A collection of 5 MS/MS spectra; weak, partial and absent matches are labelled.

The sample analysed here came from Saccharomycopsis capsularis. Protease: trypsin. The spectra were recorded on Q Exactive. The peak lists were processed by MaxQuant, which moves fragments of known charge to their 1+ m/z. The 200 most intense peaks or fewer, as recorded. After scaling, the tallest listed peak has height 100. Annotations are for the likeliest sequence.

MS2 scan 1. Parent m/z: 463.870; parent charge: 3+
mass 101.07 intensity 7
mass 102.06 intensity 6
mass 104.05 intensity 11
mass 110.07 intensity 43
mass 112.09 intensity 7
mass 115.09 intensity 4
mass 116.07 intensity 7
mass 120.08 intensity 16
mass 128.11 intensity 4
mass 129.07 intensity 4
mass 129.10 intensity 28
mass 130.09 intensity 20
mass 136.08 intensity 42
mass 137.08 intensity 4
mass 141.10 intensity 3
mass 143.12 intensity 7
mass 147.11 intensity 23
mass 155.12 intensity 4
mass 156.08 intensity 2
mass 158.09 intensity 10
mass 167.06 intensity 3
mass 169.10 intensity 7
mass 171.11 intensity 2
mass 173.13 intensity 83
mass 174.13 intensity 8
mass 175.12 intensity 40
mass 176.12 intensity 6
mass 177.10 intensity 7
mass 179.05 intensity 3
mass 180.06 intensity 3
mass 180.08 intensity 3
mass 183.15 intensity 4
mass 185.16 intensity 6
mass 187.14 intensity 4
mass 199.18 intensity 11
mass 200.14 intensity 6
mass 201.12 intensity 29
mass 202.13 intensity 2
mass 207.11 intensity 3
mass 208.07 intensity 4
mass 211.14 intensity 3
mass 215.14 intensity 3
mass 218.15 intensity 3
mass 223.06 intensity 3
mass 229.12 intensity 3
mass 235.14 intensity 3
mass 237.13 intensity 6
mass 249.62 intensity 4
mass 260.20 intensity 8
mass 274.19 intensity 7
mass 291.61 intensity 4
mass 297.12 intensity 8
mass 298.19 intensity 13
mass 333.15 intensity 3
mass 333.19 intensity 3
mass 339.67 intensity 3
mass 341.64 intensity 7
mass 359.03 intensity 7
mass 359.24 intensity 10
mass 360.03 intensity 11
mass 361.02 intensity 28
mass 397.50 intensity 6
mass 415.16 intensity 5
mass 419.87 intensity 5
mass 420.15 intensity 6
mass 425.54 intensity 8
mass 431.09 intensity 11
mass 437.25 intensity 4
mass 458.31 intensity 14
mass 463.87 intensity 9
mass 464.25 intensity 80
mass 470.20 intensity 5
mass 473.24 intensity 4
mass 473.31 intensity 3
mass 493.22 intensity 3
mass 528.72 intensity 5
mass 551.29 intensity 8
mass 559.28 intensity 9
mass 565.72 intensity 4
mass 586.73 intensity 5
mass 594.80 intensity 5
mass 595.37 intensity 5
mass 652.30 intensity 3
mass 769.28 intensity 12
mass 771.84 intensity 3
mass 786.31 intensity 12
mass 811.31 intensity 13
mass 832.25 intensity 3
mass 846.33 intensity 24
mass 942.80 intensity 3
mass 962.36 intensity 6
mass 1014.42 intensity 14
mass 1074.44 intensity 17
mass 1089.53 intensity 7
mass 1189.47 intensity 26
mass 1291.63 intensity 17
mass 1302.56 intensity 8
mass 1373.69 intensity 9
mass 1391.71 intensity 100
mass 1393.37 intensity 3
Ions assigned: y1 at 175.12, y2 at 274.19, y3 at 437.25, y4 at 551.29, y6 at 846.33, y8 at 1074.44, y9 at 1189.47, y10 at 1302.56, b2 at 201.12, y1-NH3 at 158.09, y6-NH3²⁺ at 415.16, y8-H2O²⁺ at 528.72, y9-NH3²⁺ at 586.73, a2 at 173.13, parent³⁺ at 463.87, imm. Q at 101.07, imm. R-NH3 at 112.09, imm. Y at 136.08, imm. Y iso1 at 137.08, a2 iso1 at 174.13, y1 iso1 at 176.12, b2 iso1 at 202.13
First choice: SLDLDQENYVR and a calcium ion in place of two protons (+37.947 Da), position not fixed by the fragments (prob. 90%)
Protein match: 2-oxoglutarate reductase (DASC09_017610, A0AAV5QID5)

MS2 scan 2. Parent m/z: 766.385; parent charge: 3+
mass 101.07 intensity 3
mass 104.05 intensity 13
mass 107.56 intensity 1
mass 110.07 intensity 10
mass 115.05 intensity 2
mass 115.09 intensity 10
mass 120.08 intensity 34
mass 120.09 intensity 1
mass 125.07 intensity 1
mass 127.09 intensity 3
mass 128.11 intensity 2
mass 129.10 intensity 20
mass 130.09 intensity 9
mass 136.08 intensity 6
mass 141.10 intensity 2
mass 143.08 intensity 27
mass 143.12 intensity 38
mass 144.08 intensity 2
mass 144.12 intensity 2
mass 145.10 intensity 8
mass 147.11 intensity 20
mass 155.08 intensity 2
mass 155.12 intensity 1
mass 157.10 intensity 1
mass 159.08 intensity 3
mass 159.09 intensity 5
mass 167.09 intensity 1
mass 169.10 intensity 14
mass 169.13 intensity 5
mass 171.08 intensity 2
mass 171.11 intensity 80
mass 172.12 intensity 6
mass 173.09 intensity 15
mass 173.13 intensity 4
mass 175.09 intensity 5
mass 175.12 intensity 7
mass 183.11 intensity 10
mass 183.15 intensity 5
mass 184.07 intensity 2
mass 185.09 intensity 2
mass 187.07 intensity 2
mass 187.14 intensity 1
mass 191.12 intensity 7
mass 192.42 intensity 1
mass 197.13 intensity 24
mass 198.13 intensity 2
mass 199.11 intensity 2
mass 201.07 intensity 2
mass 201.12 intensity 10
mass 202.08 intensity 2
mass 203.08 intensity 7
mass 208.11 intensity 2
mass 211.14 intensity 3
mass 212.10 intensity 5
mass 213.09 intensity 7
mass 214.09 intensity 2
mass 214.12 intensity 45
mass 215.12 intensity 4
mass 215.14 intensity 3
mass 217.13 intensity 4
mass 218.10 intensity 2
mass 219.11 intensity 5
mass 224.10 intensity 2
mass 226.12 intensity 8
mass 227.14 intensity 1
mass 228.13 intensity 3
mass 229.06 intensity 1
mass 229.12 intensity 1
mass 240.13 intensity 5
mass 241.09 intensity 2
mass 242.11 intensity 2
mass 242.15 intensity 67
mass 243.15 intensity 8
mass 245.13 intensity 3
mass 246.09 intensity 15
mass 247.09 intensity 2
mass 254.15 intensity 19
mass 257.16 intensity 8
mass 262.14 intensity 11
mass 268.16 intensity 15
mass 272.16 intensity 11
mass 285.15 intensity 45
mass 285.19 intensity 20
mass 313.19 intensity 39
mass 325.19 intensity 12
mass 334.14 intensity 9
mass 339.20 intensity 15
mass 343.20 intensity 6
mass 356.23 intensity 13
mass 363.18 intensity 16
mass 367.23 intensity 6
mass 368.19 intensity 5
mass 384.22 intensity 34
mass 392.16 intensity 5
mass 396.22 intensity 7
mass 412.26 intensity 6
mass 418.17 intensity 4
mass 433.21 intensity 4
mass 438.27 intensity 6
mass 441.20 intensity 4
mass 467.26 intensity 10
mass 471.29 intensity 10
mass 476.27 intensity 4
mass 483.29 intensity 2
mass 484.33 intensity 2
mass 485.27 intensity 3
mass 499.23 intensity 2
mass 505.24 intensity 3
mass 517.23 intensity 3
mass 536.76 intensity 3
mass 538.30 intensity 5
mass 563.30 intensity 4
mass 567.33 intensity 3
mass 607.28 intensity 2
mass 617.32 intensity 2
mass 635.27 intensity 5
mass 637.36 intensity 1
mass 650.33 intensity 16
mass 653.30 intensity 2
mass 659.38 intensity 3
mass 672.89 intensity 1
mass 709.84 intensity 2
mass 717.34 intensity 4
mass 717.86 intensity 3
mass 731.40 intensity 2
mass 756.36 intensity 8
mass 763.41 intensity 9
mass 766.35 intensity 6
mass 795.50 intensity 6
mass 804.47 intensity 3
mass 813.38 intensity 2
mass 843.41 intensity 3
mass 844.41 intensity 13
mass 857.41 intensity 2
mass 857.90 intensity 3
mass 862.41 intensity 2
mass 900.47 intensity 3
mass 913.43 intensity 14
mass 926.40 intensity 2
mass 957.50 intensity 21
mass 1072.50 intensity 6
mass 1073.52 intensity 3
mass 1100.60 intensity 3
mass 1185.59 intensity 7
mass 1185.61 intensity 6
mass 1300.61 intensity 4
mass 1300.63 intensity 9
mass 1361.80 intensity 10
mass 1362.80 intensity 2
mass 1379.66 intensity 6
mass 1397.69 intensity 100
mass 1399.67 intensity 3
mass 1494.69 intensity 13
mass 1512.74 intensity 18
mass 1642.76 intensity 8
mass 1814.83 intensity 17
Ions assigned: y1 at 147.11, y2 at 262.14, y3²⁺ at 167.09, y16²⁺ at 813.38, b2 at 143.08, b3 at 214.12, b4 at 285.15, b5 at 384.22, b6 at 483.29, y1-H2O at 129.10, y1-NH3 at 130.09, b2-H2O at 125.07, b18-NH3 at 1642.76, a2 at 115.09, a4 at 257.16, a5 at 356.23, imm. Q at 101.07, b2 iso1 at 144.08, b3 iso1 at 215.12
First choice: AAAAVVADSQKSPSSDSSSSKADK picked at isotope +3 (prob. 40%) or other (prob. 60%)

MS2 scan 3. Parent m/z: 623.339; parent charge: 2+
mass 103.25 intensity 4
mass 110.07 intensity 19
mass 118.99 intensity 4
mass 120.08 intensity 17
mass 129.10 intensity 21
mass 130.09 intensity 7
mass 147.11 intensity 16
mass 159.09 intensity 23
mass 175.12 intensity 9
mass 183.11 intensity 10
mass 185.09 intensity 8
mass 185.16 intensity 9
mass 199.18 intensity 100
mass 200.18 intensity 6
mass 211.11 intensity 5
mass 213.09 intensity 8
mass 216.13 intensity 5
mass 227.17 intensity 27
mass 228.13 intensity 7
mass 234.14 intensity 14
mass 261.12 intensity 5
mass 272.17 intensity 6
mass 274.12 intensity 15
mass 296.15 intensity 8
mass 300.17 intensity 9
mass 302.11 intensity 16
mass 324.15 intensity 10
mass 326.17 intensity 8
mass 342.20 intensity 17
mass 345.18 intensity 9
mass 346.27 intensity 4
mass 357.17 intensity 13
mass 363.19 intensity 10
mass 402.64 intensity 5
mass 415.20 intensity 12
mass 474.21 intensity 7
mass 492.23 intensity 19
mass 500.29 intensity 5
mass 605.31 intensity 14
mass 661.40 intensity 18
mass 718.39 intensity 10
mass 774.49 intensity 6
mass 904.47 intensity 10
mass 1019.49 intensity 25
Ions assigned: y1 at 147.11, y2 at 234.14, y3 at 363.19, y5 at 605.31, y6 at 718.39, y7 at 904.47, y8 at 1019.49, b2 at 227.17, b3 at 342.20, y1-H2O at 129.10, y1-NH3 at 130.09, y2-H2O at 216.13, y3-H2O at 345.18, a2 at 199.18, internal-WL-CO at 272.17, internal-DW-CO at 274.12, internal-WL at 300.17, internal-DW at 302.11, internal-LDW at 415.20, imm. W at 159.09, a2 iso1 at 200.18
First choice: LLDWLVE[Methyl]ESK (prob. 35%) or other (prob. 65%)

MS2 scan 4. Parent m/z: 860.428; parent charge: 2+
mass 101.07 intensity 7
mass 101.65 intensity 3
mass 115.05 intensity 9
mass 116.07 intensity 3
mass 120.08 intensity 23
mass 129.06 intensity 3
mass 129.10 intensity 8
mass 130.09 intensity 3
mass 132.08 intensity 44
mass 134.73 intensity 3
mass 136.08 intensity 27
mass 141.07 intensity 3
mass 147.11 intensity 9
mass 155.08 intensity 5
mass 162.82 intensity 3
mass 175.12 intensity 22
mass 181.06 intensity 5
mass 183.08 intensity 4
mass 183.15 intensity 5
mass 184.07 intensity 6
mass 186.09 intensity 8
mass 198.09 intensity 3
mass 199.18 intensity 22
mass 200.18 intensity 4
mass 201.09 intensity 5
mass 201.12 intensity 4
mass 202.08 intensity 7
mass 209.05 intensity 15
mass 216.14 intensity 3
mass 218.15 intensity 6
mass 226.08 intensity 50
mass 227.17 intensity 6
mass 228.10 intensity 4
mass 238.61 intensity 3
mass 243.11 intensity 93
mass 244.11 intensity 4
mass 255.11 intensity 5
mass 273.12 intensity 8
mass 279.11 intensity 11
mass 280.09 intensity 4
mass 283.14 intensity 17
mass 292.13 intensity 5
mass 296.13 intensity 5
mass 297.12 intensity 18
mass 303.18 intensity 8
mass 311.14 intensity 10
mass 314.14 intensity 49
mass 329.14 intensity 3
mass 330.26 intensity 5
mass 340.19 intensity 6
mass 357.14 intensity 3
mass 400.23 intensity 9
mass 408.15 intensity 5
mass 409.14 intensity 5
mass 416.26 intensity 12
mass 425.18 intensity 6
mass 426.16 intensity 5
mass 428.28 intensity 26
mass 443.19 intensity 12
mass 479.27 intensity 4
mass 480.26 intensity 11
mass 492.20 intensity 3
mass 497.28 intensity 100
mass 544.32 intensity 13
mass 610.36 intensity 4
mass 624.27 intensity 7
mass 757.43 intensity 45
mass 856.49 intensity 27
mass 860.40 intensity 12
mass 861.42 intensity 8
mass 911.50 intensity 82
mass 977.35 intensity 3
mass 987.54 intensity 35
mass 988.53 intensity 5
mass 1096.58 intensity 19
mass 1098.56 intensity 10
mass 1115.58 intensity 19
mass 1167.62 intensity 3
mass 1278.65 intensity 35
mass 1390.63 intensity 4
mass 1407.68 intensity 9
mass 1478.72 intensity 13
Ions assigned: y1 at 175.12, y3 at 303.18, y4 at 400.23, y5 at 497.28, y6 at 610.36, y7 at 757.43, y9 at 911.50, y11 at 1096.58, y12 at 1167.62, b2 at 311.14, b3 at 425.18, b5 at 624.27, y5-NH3 at 480.26, y13-NH3 at 1278.65, b3-NH3 at 408.15, a2 at 283.14, internal-NQA at 314.14, imm. Q at 101.07, imm. F at 120.08, imm. Y at 136.08
First choice: FYNQAGQPGFLPPGAR (prob. 90%)
Calculated mass: 1718.8529 Da
Share of listed intensity explained: 43%
Protein match: Polyadenylate-binding protein (DASC09_002680, A0AAV5QDP0)

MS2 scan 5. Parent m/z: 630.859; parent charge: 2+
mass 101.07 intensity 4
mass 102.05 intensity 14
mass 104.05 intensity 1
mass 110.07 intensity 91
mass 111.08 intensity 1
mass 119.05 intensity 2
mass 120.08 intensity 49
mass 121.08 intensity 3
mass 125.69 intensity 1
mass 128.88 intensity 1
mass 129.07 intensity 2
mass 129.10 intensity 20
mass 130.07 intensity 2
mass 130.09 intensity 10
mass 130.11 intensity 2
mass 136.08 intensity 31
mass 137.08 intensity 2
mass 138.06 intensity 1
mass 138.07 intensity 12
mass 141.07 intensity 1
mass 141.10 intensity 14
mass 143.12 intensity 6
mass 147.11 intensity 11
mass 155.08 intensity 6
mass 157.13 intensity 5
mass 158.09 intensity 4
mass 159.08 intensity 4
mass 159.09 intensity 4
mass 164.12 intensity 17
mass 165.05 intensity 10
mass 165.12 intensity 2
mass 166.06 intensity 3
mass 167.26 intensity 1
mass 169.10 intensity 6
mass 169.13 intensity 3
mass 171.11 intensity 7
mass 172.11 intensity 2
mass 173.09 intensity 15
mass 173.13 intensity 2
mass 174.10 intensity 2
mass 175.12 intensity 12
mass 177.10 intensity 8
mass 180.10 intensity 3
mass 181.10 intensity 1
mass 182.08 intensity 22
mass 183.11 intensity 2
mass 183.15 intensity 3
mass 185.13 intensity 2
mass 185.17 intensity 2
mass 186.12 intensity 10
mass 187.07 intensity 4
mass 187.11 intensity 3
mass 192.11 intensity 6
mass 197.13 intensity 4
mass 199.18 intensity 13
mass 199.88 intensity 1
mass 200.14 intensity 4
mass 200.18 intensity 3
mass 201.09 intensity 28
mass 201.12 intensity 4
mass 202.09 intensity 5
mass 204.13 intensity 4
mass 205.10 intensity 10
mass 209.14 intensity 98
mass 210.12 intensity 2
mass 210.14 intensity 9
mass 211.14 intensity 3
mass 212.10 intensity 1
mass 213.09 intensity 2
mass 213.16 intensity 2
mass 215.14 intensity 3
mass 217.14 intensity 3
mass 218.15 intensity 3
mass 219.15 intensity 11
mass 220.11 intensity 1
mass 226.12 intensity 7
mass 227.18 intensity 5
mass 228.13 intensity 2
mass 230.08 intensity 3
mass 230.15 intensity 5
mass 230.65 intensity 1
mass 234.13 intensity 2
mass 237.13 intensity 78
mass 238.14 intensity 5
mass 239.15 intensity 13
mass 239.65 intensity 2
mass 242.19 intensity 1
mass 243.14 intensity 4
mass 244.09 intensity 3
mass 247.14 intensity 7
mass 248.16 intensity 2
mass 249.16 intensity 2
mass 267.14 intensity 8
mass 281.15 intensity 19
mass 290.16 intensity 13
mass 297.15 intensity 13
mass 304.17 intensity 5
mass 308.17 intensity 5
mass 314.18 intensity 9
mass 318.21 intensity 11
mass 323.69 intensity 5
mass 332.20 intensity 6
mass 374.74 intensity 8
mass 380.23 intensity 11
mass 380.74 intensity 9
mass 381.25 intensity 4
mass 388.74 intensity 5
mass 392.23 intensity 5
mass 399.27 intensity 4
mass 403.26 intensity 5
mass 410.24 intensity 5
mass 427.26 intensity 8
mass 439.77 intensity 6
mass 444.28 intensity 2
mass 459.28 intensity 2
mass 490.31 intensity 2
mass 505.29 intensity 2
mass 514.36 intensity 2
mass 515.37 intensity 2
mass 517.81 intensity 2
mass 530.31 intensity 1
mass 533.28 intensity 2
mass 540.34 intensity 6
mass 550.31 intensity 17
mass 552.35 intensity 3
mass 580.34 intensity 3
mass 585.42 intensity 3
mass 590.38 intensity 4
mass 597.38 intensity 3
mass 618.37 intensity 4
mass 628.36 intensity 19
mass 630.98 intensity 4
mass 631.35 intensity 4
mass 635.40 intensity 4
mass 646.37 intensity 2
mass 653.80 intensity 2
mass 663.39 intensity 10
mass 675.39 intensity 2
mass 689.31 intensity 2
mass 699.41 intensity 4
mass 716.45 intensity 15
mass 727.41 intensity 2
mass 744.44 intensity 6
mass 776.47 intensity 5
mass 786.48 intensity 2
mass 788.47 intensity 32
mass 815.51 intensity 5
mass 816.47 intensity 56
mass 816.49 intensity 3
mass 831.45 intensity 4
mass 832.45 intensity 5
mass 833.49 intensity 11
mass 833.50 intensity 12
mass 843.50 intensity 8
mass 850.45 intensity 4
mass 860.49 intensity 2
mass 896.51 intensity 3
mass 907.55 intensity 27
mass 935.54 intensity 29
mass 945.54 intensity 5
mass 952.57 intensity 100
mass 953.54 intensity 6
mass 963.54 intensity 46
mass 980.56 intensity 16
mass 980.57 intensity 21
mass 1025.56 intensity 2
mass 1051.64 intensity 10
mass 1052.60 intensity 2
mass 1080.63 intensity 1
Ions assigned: y1 at 182.08, y2 at 281.15, y7 at 896.51, y8 at 953.54, b2 at 237.13, b3 at 308.17, b5 at 550.31, b6 at 663.39, b6²⁺ at 332.20, b7 at 776.47, b7²⁺ at 388.74, b8 at 833.50, b9 at 980.57, b3-H2O at 290.16, b5-NH3 at 533.28, b5-NH3²⁺ at 267.14, b6-NH3 at 646.37, b6-NH3²⁺ at 323.69, b7-NH3²⁺ at 380.23, b8-NH3 at 816.47, b9-NH3 at 963.54, a2 at 209.14, a6 at 635.40, a9 at 952.57, internal-AG-CO at 101.07, internal-AG at 129.07, internal-VA-CO at 143.12, internal-VA at 171.11, internal-GF-CO at 177.10, internal-IL-CO at 199.18, internal-GF at 205.10, internal-FV-CO at 219.15, internal-IL at 227.18, internal-VAG at 228.13, internal-GK[Carbamidomethyl] at 243.14, internal-FV at 247.14, internal-GFV at 304.17, internal-AGK[Carbamidomethyl] at 314.18, internal-AGK[Carbamidomethyl]I at 427.26, imm. H at 110.07, imm. F at 120.08, imm. Y at 136.08, imm. H iso1 at 111.08, imm. F iso1 at 121.08, imm. Y iso1 at 137.08, internal-VA iso1 at 172.11, internal-IL-CO iso1 at 200.18, a2 iso1 at 210.14, a2 iso2 at 211.14, b2 iso1 at 238.14
First choice: HVAGK[Carbamidomethyl]ILGFVY (prob. 75%) or other (prob. 25%)